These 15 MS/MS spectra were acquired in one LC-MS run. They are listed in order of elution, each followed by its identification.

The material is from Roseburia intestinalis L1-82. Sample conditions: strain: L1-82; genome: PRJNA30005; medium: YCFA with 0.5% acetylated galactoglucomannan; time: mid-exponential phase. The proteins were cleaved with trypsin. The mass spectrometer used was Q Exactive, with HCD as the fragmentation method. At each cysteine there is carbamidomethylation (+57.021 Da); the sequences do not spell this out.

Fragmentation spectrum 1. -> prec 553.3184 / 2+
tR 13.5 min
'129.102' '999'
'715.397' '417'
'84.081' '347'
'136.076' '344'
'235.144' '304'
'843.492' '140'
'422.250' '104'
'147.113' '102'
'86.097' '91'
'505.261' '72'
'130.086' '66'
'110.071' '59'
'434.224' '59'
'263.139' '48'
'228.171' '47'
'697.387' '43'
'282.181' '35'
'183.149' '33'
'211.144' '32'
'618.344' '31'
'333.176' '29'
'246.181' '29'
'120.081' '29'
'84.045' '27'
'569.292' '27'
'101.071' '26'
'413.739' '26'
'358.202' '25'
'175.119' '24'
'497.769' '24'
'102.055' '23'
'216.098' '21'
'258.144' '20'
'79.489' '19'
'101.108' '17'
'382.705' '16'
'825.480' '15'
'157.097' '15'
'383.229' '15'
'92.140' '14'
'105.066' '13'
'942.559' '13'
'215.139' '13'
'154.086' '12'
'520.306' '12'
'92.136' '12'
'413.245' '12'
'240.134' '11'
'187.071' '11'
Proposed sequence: YVKPLATGEK [almost certain]
Identified fragments:
Imm-E-H2O	84.045
Imm-K-NH3	84.081
Imm-L/I	86.097
Imm-K	101.108
Imm-E	102.055
y1-H2O	129.102
y1-NH3	130.086
Imm-Y	136.076
y1	147.113
internal PL-CO	183.149
internal GE	187.071
internal PL	211.144
internal VK	228.171
a2	235.144
y2-H2O	258.144
b2	263.139
internal PLA	282.181
y3	333.176
y7++	358.202
internal PLAT	383.229
y8-H2O++	413.245
y8-NH3++	413.739
y8++	422.250
y4	434.224
y5	505.261
internal PLATGE	569.292
y6	618.344
y7-H2O	697.387
y7	715.397
y8-H2O	825.480
y8	843.492
y9	942.559

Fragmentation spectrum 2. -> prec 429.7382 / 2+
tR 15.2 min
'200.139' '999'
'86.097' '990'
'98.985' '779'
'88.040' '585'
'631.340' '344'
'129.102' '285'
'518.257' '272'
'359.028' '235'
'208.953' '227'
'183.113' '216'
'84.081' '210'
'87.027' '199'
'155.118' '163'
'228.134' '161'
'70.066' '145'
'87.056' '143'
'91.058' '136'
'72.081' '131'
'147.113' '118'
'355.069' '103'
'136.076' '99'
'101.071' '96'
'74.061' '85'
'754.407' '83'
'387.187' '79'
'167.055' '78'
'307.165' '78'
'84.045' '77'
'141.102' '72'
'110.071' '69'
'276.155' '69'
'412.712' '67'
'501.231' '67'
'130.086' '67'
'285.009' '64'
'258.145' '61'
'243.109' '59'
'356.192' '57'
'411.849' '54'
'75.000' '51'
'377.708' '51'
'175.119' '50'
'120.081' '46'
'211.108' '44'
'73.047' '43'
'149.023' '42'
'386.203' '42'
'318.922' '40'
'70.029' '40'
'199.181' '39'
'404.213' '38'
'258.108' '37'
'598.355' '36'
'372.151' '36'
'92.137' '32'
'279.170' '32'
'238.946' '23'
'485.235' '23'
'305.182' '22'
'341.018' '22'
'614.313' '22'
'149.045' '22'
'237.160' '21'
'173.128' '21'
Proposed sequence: NLLNQEK [almost certain]
Identified fragments:
Imm-E-H2O	84.045
Imm-K-NH3	84.081
Imm-L/I	86.097
a1	87.056
Imm-Q	101.071
y1-H2O	129.102
y1-NH3	130.086
y1	147.113
a2	200.139
b2-NH3	211.108
b2	228.134
internal NQ	243.109
internal QE	258.108
y2-H2O	258.145
y2	276.155
y5-H2O++	307.165
internal LNQ	356.192
internal NQE	372.151
y3-H2O	386.203
y3-NH3	387.187
y3	404.213
internal LNQE	485.235
y4-NH3	501.231
y4	518.257
y5-NH3	614.313
y5	631.340

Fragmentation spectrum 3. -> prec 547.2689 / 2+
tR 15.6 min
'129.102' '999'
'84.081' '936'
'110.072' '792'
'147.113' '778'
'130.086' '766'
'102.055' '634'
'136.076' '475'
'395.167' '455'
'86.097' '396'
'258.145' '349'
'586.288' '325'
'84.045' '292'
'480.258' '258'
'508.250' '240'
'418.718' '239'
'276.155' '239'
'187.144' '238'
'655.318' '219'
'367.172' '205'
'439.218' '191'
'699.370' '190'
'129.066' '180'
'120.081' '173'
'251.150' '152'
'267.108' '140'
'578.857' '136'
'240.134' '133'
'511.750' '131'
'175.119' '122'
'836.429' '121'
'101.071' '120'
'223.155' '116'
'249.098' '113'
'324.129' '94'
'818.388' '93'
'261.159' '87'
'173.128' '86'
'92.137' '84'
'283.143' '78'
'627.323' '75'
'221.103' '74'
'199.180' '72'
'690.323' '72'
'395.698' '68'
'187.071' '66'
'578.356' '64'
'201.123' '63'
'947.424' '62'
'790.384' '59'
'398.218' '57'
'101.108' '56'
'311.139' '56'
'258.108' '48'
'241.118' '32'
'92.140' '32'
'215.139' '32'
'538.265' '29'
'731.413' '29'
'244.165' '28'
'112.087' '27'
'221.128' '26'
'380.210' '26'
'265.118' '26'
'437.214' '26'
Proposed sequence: AGEHIFYEK [almost certain]
Identified fragments:
Imm-E-H2O	84.045
Imm-K-NH3	84.081
Imm-L/I	86.097
a2	101.071
Imm-K	101.108
Imm-E	102.055
Imm-H	110.072
Imm-F	120.081
b2	129.066
y1-H2O	129.102
y1-NH3	130.086
Imm-Y	136.076
y1	147.113
internal GE	187.071
internal HI-CO	223.155
internal EH-H2O	249.098
internal HI	251.150
b3	258.108
y2-H2O	258.145
internal IF	261.159
internal EH	267.108
y2	276.155
internal FY-CO	283.143
internal FY	311.139
internal GEH	324.129
a4	367.172
b4	395.167
internal HIF	398.218
y6++	418.718
internal GEHI	437.214
y3	439.218
a5	480.258
b5	508.250
y8++	511.750
precursor-H2O++	538.265
y4	586.288
a6	627.323
b6	655.318
y5	699.370
a7	790.384
b7	818.388
y6	836.429
b8	947.424

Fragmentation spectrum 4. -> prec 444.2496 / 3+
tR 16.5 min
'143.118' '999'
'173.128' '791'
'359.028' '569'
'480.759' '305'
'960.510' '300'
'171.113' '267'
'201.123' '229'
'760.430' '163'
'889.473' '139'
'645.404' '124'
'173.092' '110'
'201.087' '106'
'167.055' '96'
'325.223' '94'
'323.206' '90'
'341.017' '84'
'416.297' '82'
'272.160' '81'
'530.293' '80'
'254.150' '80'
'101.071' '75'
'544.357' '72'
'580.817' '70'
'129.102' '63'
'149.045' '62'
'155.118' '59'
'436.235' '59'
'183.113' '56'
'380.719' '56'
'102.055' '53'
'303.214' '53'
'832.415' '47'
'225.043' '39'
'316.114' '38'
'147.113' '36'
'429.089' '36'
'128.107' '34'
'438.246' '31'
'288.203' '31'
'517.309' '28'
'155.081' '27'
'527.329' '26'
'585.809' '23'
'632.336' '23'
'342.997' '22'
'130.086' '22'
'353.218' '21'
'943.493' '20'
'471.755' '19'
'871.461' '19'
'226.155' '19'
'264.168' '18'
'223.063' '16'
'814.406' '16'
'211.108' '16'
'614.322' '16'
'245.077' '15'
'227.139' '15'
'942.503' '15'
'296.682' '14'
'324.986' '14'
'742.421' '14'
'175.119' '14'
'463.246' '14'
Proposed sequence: GLTVAEDTQLRK [almost certain]
Identified fragments:
Imm-Q	101.071
Imm-E	102.055
y1-H2O	129.102
y1-NH3	130.086
a2	143.118
y1	147.113
b2	171.113
internal AE-CO	173.092
internal TV-CO	173.128
internal TV-H2O	183.113
internal AE	201.087
internal TV	201.123
internal ED	245.077
b3-H2O	254.150
y4-NH3++	264.168
b3	272.160
y2	303.214
internal AED	316.114
y5++	323.206
b4-H2O	353.218
y6++	380.719
y3	416.297
y7-H2O++	436.235
precursor-H2O+++	438.246
y8-H2O++	471.755
y8++	480.759
y4-NH3	527.329
y9++	530.293
y4	544.357
y10++	580.817
y5	645.404
y6-H2O	742.421
y6	760.430
y7-H2O	871.461
y7	889.473
y8-H2O	942.503
y8	960.510

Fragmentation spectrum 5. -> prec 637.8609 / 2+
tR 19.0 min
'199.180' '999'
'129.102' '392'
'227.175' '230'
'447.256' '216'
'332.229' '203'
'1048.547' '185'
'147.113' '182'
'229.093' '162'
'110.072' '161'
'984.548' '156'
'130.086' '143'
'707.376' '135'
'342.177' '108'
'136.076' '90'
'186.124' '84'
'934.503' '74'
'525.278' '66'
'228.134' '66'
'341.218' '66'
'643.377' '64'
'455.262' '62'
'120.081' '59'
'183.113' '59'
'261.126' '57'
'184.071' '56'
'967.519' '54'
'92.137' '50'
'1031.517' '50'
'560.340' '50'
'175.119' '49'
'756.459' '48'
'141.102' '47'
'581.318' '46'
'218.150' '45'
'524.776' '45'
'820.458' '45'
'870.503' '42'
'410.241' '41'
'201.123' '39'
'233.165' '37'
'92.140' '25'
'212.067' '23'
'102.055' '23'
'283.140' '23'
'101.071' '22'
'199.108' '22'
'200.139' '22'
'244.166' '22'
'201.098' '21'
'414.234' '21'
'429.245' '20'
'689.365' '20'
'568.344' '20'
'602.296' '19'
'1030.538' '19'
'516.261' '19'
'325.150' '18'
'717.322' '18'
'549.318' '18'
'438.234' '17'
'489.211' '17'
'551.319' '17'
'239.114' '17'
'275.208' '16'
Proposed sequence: LINNIM(ox)LDGKK [almost certain]
Identified fragments:
y1-H2O	129.102
y1-NH3	130.086
y1	147.113
internal GK	186.124
a2	199.180
internal IN-CO	200.139
internal NN-CO	201.098
b2	227.175
internal IN	228.134
internal NN	229.093
internal IM(ox)	261.126
y2	275.208
y3	332.229
b3	341.218
internal INN	342.177
internal LDGK	414.234
y4-H2O	429.245
b4-NH3	438.234
y4	447.256
b4	455.262
internal NNIM(ox)	489.211
y9-NH3++	516.261
y9++	524.776
y10-CH4SO++	549.318
b5-NH3	551.319
y5	560.340
b5	568.344
y10++	581.318
y6-CH4SO	643.377
y6-H2O	689.365
y6	707.376
y7-CH4SO	756.459
y7	820.458
y8-CH4SO	870.503
y8	934.503
y9-CH4SO	984.548
y9-H2O	1030.538
y9-NH3	1031.517
y9	1048.547

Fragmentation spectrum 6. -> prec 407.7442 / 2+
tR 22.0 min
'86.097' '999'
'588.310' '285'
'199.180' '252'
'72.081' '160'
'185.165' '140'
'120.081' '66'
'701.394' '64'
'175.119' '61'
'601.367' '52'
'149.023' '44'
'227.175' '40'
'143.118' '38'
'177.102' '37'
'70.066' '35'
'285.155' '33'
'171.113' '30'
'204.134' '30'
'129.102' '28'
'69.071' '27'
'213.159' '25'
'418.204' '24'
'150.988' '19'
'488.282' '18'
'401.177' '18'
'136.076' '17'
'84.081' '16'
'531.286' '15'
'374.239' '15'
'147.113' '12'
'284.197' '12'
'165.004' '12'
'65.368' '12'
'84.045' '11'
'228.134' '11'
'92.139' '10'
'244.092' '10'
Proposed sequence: ILGLNER [almost certain]
Identified fragments:
Imm-E-H2O	84.045
Imm-L/I	86.097
internal LG-CO	143.118
internal LG	171.113
y1	175.119
a2	199.180
b2	227.175
internal LN	228.134
internal NE	244.092
b3	284.197
internal GLN	285.155
y3-NH3	401.177
y3	418.204
y4	531.286
y5	588.310
y6	701.394

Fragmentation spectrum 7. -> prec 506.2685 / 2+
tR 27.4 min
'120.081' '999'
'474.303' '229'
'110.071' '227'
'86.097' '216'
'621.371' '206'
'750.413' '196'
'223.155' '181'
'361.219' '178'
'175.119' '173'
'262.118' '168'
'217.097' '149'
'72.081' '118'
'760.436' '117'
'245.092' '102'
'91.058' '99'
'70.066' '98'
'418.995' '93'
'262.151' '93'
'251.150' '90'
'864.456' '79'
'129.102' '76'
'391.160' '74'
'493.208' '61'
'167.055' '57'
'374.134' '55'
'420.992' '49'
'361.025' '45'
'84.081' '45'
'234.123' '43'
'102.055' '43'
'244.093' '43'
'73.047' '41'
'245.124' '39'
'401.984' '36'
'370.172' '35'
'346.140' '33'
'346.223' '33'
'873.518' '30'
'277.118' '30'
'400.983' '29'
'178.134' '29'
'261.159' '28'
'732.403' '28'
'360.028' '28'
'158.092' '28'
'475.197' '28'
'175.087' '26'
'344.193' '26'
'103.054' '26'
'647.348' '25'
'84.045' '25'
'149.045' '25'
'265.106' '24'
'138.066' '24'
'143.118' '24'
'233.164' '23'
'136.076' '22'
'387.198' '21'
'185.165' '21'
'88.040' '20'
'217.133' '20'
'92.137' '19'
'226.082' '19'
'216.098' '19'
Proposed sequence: FNEFIVSR [almost certain]
Identified fragments:
Imm-V	72.081
Imm-E-H2O	84.045
Imm-L/I	86.097
Imm-E	102.055
Imm-F	120.081
y1-NH3	158.092
y1	175.119
internal NE-CO	216.098
internal NE-H2O	226.082
internal FI-CO	233.164
a2	234.123
internal NE	244.093
b2-NH3	245.092
y2-NH3	245.124
internal FI	261.159
b2	262.118
y2	262.151
internal EF	277.118
y3-NH3	344.193
y3	361.219
b3-NH3	374.134
b3	391.160
y4	474.303
y5	621.371
y6-H2O	732.403
y6	750.413
y7	864.456
Likely interfering peptide: HILFIPDR (2+), giving b2 251.150, y3 387.198, y5 647.348, y6 760.436, y7 873.518

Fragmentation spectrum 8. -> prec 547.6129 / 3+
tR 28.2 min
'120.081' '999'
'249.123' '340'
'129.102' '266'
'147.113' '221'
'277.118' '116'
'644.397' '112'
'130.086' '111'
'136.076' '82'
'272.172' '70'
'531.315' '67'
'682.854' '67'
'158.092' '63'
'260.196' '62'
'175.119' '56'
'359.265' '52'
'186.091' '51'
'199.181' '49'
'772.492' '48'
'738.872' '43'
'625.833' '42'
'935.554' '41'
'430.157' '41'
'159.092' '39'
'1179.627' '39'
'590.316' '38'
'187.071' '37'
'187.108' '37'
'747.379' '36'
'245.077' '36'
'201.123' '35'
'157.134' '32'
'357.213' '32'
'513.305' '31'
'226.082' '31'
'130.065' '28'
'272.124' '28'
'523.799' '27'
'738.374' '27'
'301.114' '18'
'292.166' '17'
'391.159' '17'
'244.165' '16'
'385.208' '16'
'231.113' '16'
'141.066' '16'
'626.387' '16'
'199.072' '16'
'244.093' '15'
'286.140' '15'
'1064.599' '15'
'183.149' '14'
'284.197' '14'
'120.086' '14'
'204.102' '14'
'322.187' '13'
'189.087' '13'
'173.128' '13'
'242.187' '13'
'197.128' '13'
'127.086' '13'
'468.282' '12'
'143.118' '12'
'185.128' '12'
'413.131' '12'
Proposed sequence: FENADEYKLGDVIK [almost certain]
Identified fragments:
Imm-F	120.081
y1-H2O	129.102
y1-NH3	130.086
Imm-Y	136.076
y1	147.113
internal AD	187.071
internal EN-H2O	226.082
y2-H2O	242.187
internal EN	244.093
internal DE	245.077
a2	249.123
y2	260.196
internal GDV	272.124
b2	277.118
internal LGD	286.140
internal YK	292.166
internal NAD	301.114
y3	359.265
internal LGDV	385.208
b3	391.159
internal ENAD	430.157
y8++	468.282
y5-H2O	513.305
y9-H2O++	523.799
y5	531.315
y10++	590.316
y11++	625.833
y6-H2O	626.387
y6	644.397
y12++	682.854
y13-H2O++	738.374
y13-NH3++	738.872
y13++	747.379
y7	772.492
y8	935.554
y9	1064.599
y10	1179.627

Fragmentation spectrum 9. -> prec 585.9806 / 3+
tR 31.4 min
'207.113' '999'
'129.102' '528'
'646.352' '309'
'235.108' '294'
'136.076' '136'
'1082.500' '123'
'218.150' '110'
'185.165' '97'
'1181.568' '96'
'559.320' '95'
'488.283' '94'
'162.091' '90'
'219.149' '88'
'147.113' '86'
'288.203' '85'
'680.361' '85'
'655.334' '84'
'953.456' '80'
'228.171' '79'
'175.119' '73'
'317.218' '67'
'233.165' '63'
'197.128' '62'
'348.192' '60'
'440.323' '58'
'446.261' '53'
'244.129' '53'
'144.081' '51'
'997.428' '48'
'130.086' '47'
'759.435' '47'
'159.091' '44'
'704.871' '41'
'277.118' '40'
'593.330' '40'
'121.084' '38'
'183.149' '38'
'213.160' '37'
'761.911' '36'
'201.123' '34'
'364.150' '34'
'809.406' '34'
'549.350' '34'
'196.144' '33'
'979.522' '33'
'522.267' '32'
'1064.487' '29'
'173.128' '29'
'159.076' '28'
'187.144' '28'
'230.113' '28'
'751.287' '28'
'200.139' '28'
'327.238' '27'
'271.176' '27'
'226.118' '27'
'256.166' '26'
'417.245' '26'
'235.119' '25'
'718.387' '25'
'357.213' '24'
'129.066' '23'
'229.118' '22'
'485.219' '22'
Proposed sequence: SFLVKVEGSESFEVAK [almost certain]
Identified fragments:
y1-H2O	129.102
y1-NH3	130.086
y1	147.113
internal LV-CO	185.165
y2-H2O	200.139
y2-NH3	201.123
a2	207.113
internal LV	213.160
y2	218.150
internal VK	228.171
internal VE	229.118
b2	235.108
internal FE	277.118
y3	317.218
internal VKV	327.238
b3	348.192
internal KVE	357.213
internal ESF	364.150
internal LVKV	440.323
y4	446.261
y5	593.330
y12++	655.334
y6	680.361
y13++	704.871
y7	809.406
y9	953.456
y10-H2O	1064.487
y10	1082.500
y11	1181.568

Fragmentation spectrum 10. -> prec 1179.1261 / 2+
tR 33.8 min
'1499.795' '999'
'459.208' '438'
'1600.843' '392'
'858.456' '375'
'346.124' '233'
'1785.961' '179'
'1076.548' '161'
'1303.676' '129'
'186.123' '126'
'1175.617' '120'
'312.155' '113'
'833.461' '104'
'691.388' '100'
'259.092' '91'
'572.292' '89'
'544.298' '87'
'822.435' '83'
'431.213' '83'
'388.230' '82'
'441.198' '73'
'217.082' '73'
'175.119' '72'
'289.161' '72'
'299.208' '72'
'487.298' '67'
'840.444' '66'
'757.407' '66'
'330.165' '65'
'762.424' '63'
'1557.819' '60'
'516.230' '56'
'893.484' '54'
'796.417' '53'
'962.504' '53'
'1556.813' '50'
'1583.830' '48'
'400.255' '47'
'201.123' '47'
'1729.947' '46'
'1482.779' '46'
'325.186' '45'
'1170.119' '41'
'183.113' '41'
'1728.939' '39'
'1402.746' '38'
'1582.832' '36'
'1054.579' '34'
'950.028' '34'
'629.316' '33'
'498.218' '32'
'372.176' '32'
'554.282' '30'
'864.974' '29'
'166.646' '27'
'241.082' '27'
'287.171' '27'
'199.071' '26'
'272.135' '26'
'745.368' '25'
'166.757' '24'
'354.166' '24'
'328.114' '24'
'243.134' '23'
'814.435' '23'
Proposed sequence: ISEEIGKTPVQVNEAAGFVVNR [almost certain]
Identified fragments:
y1	175.119
b2-H2O	183.113
internal GK	186.123
internal SE-H2O	199.071
b2	201.123
internal SE	217.082
internal EE-H2O	241.082
internal EI	243.134
internal EE	259.092
y2-NH3	272.135
internal GKT	287.171
y2	289.161
internal IGK	299.208
b3-H2O	312.155
internal PVQ	325.186
internal SEE-H2O	328.114
b3	330.165
internal SEE	346.124
internal EEI-H2O	354.166
internal EEI	372.176
y3	388.230
internal IGKT	400.255
a4	431.213
b4-H2O	441.198
b4	459.208
y4	487.298
a5	544.298
b5-H2O	554.282
b5	572.292
b6	629.316
y6	691.388
b7	757.407
y7	762.424
y8	833.461
b8-H2O	840.444
b8	858.456
y16++	864.974
y17++	893.484
y18++	950.028
y9	962.504
b10	1054.579
y10	1076.548
precursor-H2O++	1170.119
y11	1175.617
y12	1303.676
y13	1402.746
y14-NH3	1482.779
y14	1499.795
y15-H2O	1582.832
y15-NH3	1583.830
y15	1600.843
y16	1728.939
y16 iso1	1729.947
y17	1785.961

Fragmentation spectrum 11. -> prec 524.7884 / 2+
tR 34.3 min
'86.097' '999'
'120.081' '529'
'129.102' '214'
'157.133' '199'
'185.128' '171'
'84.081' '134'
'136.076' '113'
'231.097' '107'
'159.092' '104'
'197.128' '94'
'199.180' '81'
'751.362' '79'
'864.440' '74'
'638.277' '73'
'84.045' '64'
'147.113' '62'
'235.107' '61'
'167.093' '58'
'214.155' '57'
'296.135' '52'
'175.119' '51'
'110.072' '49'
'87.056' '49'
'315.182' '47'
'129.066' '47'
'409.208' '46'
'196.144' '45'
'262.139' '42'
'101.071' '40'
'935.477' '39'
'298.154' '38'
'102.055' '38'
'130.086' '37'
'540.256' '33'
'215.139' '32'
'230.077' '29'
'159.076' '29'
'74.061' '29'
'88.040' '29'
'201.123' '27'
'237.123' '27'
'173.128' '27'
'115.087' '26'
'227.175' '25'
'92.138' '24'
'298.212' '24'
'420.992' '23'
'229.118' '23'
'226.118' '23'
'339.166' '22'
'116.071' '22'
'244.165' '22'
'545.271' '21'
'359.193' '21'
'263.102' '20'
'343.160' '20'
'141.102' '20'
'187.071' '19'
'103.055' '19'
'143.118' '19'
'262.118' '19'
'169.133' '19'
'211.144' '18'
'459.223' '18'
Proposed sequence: LALINDFDK [almost certain]
Identified fragments:
Imm-K-NH3	84.081
Imm-L/I	86.097
Imm-N	87.056
Imm-D	88.040
Imm-F	120.081
y1-H2O	129.102
y1-NH3	130.086
y1	147.113
a2	157.133
b2	185.128
internal LI-CO	199.180
internal LI	227.175
internal ND	230.077
internal DF-CO	235.107
y2	262.139
internal DF	263.102
b3	298.212
internal IND	343.160
y3	409.208
y5	638.277
y6	751.362
y7	864.440
y8	935.477

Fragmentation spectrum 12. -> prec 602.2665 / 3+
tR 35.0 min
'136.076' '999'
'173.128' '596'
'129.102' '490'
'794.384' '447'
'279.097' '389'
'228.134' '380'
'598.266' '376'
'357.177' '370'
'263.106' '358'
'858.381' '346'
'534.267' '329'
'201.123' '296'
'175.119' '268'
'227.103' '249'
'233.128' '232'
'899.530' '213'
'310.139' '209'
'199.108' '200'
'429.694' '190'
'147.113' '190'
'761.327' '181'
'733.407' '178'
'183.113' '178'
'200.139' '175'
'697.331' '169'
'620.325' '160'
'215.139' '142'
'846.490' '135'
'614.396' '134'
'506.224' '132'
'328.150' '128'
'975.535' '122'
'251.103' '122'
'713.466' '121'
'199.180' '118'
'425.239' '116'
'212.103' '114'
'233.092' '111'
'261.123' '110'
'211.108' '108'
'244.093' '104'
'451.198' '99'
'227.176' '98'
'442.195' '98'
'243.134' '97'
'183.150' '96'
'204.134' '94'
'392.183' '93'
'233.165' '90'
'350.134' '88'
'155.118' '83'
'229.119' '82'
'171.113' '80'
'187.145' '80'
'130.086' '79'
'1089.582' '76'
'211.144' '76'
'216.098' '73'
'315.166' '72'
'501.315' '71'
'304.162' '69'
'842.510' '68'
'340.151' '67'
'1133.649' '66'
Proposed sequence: YDLNPETNPYFM(ox)ER [almost certain]
Identified fragments:
Imm-Y	136.076
y1	175.119
a2	251.103
b2	279.097
y2	304.162
internal PET-H2O	310.139
internal PET	328.150
b3	392.183
y6++	429.694
internal NPET	442.195
y3	451.198
b4	506.224
y4-CH4SO	534.267
y4	598.266
y5-CH4SO	697.331
y5	761.327
y6-CH4SO	794.384
y6	858.381
Likely interfering peptide: AAYGEVLNVIR (2+), giving y4 501.315, y5 614.396, y6 713.466, y7 842.510, y8 899.530

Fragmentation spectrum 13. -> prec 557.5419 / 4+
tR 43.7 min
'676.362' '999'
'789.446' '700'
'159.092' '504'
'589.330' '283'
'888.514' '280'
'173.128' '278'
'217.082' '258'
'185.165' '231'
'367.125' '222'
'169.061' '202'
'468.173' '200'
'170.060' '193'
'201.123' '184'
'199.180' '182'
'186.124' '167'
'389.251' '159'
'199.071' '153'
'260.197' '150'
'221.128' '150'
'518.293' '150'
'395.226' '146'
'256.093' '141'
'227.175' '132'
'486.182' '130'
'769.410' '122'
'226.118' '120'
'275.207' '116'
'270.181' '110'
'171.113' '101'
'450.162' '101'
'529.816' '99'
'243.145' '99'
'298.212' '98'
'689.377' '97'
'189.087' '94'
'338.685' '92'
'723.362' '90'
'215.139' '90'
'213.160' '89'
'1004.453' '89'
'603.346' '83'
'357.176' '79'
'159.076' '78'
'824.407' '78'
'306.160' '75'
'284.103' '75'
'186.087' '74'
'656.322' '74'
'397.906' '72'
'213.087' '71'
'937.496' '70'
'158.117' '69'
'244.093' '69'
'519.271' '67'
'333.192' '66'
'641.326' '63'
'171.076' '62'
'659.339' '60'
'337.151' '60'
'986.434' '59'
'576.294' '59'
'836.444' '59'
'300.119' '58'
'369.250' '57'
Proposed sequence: EGSETFGKWFGIVLSAENKK [highly likely]
Identified fragments:
a2	159.076
Imm-W	159.092
b2-H2O	169.061
internal GI	171.113
internal LS-CO	173.128
internal IV-CO	185.165
internal GK	186.124
internal SE-CO	189.087
internal SE-H2O	199.071
internal LS	201.123
internal IV	213.160
internal SE	217.082
internal NK	243.145
internal EN	244.093
b3-H2O	256.093
internal GIV	270.181
y2	275.207
internal FGK	333.192
y6++	338.685
y3	389.251
y7++	395.226
b5-H2O	486.182
y4	518.293
internal FGKW	519.271
y10++	529.816
y5	589.330
y11++	603.346
y6-NH3	659.339
y6	676.362
y7	789.446
y8	888.514
b9-H2O	1004.453

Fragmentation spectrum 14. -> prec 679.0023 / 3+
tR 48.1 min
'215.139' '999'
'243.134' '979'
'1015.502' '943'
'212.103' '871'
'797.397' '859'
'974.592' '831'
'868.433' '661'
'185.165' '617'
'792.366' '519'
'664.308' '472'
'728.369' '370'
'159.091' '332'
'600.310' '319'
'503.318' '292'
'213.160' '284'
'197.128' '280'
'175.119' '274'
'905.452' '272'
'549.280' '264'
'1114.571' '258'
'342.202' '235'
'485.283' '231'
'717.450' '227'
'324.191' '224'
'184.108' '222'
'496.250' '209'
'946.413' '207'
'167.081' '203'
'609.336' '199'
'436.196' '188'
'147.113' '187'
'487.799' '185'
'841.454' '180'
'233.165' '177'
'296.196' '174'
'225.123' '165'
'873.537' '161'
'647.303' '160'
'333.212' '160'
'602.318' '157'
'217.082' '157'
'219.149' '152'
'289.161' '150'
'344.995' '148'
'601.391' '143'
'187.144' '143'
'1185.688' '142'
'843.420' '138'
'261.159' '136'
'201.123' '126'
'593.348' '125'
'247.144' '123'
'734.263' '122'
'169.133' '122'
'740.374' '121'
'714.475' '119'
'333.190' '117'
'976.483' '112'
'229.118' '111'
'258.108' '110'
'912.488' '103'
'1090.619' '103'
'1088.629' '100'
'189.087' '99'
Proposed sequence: VIWDSTEDLALQDIM(ox)NR [almost certain]
Identified fragments:
Imm-W	159.091
y1	175.119
a2	185.165
b2	213.160
y2	289.161
y3	436.196
y4-CH4SO	485.283
b4-H2O	496.250
y4	549.280
y5-CH4SO	600.310
y5	664.308
y6-CH4SO	728.369
y6	792.366
y7-CH4SO	841.454
y7	905.452
y8-CH4SO	912.488
b8	946.413
y8	976.483
Likely interfering peptide: FLEQEPVVSEGVTIGLSVK (3+), giving y1 147.113, b2 261.159, y3 333.212, y5 503.318, b5 647.303, y7 717.450, b7 843.420, y9 873.537

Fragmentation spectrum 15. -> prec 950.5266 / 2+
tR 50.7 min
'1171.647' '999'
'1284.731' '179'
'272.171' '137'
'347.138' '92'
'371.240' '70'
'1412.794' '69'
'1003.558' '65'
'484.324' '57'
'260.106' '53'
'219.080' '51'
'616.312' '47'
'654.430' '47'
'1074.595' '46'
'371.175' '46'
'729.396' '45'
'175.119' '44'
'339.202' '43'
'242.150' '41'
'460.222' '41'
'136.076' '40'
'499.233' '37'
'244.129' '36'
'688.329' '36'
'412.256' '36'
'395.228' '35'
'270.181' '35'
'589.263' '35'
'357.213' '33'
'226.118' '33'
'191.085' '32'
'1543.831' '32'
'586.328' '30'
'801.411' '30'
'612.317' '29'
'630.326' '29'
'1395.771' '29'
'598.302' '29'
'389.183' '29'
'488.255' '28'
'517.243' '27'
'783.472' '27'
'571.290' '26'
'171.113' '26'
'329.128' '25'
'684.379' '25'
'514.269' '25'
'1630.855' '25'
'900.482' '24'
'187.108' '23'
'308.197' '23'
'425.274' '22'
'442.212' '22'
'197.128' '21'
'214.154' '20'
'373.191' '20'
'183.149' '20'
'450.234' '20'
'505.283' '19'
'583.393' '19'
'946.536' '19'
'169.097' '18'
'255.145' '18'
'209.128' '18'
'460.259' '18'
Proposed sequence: LGVSMQLPAGYEAVIVPR [almost certain]
Identified fragments:
Imm-Y	136.076
internal PA	169.097
b2	171.113
y1	175.119
internal VS	187.108
internal SM-CO	191.085
internal VP	197.128
internal QL-CO	214.154
internal SM	219.080
internal PAG	226.118
internal QL	242.150
internal GVS	244.129
y2-NH3	255.145
internal MQ	260.106
b3	270.181
y2	272.171
internal SMQ-H2O	329.128
b4-H2O	339.202
internal SMQ	347.138
b4	357.213
y3	371.240
internal MQL	373.191
internal PAGY	389.183
internal SMQL	460.222
a5	460.259
y4	484.324
b5	488.255
y5	583.393
y11++	586.328
internal PAGYEA	589.263
b6-H2O	598.302
b6	616.312
y6	654.430
b7	729.396
y7	783.472
y8	946.536
y9	1003.558
y10	1074.595
y11	1171.647
y12	1284.731
y13-NH3	1395.771
y13	1412.794
y14	1543.831
y15	1630.855